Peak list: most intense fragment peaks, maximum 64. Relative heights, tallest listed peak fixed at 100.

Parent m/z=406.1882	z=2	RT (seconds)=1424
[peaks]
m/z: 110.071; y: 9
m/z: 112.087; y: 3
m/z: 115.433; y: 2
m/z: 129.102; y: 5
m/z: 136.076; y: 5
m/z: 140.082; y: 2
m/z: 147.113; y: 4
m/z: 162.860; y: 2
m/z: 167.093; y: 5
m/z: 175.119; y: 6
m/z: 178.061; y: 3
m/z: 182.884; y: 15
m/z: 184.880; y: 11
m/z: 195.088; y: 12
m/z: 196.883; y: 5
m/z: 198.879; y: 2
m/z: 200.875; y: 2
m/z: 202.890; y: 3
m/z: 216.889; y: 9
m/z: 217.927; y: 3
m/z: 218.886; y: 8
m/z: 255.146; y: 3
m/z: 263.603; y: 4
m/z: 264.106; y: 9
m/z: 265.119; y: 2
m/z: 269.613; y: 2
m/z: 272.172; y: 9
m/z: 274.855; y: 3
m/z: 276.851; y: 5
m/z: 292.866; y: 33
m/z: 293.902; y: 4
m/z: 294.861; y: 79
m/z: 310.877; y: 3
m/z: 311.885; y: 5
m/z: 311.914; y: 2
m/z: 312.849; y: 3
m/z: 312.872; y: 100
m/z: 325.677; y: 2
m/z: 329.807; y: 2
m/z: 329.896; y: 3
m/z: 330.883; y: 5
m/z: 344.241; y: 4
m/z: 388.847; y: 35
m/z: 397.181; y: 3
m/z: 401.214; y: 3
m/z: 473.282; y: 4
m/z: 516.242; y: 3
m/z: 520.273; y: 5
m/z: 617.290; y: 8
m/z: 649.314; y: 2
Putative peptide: GHTDEPR - 90%
Modified residues: none | Molecular formula: C32H50N12O13 | Error: -0.2 ppm | Explained intensity: 14% | Backbone bonds with an ion: 5 of 6 | Species: Dehalobacter restrictus | Residues whose order the peaks leave open: G1-H2
Fragment matches: 110.071 (imm(H)), 112.087 (imm(R-NH3)), 167.093 (a2), 175.119 (y1), 195.088 (b2), 255.146 (y2-NH3), 272.172 (y2), 397.181 (prec-H2O^2+), 401.214 (y3), 516.242 (y4), 617.290 (y5)

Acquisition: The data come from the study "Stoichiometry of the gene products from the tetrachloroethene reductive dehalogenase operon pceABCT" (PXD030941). Species sampled: Dehalobacter restrictus. Protease for the digest: trypsin. Note that the data were acquired on Orbitrap Exploris 480 with HCD fragmentation.